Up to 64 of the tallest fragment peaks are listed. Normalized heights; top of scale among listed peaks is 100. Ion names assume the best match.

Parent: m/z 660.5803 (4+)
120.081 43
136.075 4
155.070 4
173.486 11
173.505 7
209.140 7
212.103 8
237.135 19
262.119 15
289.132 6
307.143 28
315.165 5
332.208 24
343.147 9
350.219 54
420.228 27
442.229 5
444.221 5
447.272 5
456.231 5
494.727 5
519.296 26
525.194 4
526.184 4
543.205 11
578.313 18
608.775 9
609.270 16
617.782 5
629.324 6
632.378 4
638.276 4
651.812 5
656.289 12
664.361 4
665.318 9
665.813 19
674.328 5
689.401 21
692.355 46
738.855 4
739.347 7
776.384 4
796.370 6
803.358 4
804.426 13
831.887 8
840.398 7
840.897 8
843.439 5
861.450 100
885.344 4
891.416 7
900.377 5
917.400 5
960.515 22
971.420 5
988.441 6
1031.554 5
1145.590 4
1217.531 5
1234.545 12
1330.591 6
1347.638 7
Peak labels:
307.14: y2+ +C[+57.0215]K
420.23: y3+ +L
519.30: y4+ +V
632.38: y5+ +I
689.40: y6+ +G
804.43: y7+ +D
861.45: y8+ +G
960.52: y9+ +V
1031.55: y10+ +A
1145.59: y11+ +N
237.14: b2+ +HV
350.22: b3+ +I
447.27: b4+ +P
578.31: b5+ +M
692.36: b6+ +N
1234.55: b11+
617.78: b11++
1347.64: b12+ +L
674.33: b12++
840.40: b15++ +FNA
289.13: y2-H2O+
843.44: y8-H2O+
332.21: b3-H2O+
1217.53: b11-NH3+
608.78: b11-H2O++
609.27: b11-NH3++
665.32: b12-H2O++
665.81: b12-NH3++
738.86: b13-H2O++
739.35: b13-NH3++
796.37: b14-NH3++
831.89: b15-NH3++
209.14: a2+
664.36: a6+
212.10: int(NP)
262.12: int(FN)
456.23: int(IPMN)
543.21: int(PNTDD)
656.29: int(PNTDDL)
120.08: imm. F
840.90: b15++ iso1
Candidates, best first:
1. HVIPMNPNTDDLFNAVGDGIVLC[+57.0215]K, 0.99
PTMs: carbamidomethylation on C23; Chemical formula: C115H183N31O36S2; Share of listed intensity explained: 84%; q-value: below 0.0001; Source protein: Plastin-2 (Lcp1, Q61233); Position in protein: 142-165; Order not fixed by the main ion series: H1-V2, P7-D11, C23-K24

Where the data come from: The sample analysed here came from Mus musculus. Peptides were generated by digestion with trypsin. The spectra come from Orbitrap Fusion Lumos, and fragmentation was by HCD.